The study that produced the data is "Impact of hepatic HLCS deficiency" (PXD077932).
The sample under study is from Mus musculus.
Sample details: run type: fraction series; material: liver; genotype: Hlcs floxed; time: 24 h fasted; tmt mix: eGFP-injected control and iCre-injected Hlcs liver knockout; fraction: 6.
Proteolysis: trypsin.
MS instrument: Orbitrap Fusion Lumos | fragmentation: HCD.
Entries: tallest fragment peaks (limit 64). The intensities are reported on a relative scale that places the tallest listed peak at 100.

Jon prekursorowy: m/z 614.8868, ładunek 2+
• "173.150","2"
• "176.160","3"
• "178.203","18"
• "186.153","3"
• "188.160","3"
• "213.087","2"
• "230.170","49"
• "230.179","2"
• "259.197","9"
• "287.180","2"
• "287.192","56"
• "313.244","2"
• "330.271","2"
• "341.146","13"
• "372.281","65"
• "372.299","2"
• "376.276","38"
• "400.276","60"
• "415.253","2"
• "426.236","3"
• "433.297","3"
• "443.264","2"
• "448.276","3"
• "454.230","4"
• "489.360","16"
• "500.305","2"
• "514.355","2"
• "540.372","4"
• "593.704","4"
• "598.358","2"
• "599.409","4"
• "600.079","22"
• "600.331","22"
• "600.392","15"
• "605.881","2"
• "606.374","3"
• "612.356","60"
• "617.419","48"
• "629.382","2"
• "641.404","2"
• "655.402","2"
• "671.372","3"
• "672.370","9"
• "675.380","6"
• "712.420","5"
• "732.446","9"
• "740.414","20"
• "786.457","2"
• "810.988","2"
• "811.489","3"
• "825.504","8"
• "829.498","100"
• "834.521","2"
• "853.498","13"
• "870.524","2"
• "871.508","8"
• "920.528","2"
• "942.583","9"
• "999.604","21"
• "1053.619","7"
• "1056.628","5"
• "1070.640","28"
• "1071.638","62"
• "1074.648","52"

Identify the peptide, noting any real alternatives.
[TMT6plex]-GLPDQLK[TMT6plex] (very strong, 99%)

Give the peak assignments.
213.087 -> internal PD, 230.170 -> cleaved tag, 259.197 -> a1, 287.192 -> b1, 341.146 -> internal PDQ, 372.281 -> a2, 376.276 -> y1, 400.276 -> b2, 415.253 -> y5++, 454.230 -> internal LPDQ, 489.360 -> y2, 599.409 -> y3-H2O, 600.392 -> y3-NH3, 605.881 -> p-H2O++, 606.374 -> p-NH3++, 612.356 -> b4, 617.419 -> y3, 712.420 -> a5, 732.446 -> y4, 740.414 -> b5, 811.489 -> y5-H2O, 825.504 -> a6, 829.498 -> y5, 853.498 -> b6, 942.583 -> y6

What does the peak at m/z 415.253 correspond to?
The peak at m/z 415.253 comes from y5++, that is, the last 5 residues (PDQLK), charge 2+.